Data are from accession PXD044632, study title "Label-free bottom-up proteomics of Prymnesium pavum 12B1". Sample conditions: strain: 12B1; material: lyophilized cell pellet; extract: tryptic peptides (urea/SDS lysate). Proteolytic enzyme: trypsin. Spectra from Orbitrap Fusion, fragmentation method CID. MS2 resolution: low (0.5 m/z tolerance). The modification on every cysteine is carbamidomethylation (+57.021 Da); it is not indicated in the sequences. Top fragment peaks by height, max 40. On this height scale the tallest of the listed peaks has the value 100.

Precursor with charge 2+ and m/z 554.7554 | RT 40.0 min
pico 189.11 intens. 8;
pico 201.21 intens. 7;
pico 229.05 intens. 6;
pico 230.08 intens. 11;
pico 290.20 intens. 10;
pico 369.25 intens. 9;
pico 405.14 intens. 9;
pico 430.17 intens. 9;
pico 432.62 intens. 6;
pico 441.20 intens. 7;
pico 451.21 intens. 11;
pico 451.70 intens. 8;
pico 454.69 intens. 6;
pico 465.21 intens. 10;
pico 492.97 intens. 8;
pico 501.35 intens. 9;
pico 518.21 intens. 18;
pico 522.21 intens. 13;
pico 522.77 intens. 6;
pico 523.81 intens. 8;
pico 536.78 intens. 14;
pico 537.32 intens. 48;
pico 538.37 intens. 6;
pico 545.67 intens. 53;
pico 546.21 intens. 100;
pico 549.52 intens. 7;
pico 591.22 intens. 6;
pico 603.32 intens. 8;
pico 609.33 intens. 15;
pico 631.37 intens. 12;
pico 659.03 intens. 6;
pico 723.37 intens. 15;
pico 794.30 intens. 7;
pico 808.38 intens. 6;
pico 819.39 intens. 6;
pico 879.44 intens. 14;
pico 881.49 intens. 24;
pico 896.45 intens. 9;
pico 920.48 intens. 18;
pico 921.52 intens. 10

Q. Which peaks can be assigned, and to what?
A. 189.11 (b2); 290.20 (y2); 405.14 (y3); 451.70 (y8-H2O^2); 501.35 (y4-NH3); 518.21 (y4); 546.21 (p-H2O^2); 591.22 (b6); 631.37 (y5); 819.39 (b8); 920.48 (y8); 921.52 (y8 13C)

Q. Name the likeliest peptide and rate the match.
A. {"TSSDSIIDDR": "98%"}

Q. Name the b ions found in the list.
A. b2, b6 and b8.